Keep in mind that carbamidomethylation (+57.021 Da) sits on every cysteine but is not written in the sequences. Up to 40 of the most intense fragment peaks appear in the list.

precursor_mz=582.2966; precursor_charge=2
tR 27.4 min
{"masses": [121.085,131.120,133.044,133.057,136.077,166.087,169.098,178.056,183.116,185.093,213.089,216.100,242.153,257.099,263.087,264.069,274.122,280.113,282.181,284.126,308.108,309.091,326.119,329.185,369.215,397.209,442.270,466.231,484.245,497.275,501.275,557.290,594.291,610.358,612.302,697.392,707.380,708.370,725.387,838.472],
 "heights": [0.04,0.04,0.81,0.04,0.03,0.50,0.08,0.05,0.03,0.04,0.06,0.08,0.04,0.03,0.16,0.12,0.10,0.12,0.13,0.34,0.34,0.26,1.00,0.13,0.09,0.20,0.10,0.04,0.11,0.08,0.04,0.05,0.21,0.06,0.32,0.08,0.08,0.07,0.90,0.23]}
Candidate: DPALSQLICF (near certain, 99%)
Precursor mass error: +8.1 ppm
Matched intensity: 85%
Bond coverage: 8 of 9
Source protein: Growth arrest and DNA damage-inducible protein GADD45 alpha (GADD45A, P24522)
Taxon: Homo sapiens
Neutral mass: 1162.579 Da
Termini: one end was not made by the enzyme
Order not fixed by the main ion series: D1-P2
Annotation:
166.087,y(1)
326.119,y(2)
213.089,b(2)
284.126,b(3)
397.209,b(4)
484.245,b(5)
612.302,b(6)
725.387,b(7)
838.472,b(8)
308.108,y(2)-H2O
466.231,b(5)-H2O
594.291,b(6)-H2O
707.380,b(7)-H2O
185.093,a(2)
369.215,a(4)
697.392,a(7)
169.098,PA internal
216.100,SQ internal
242.153,QL internal
274.122,IC internal
282.181,PAL internal
329.185,LSQ internal
442.270,LSQL internal
497.275,PALSQ internal
610.358,PALSQL internal
133.044,immonium C(cam)

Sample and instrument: Organism of origin: Homo sapiens. The sample: strain: MDA-MB-231; material: cells; genotype: stable expression of Flag-UFL1; treatment: MG132; anti-Flag pull-down of Flag-UFL1; time: 6 h MG132; extract: anti-Flag immunoprecipitate, in-gel tryptic digest. Proteolytic enzyme: trypsin. These are HCD spectra acquired on Q Exactive.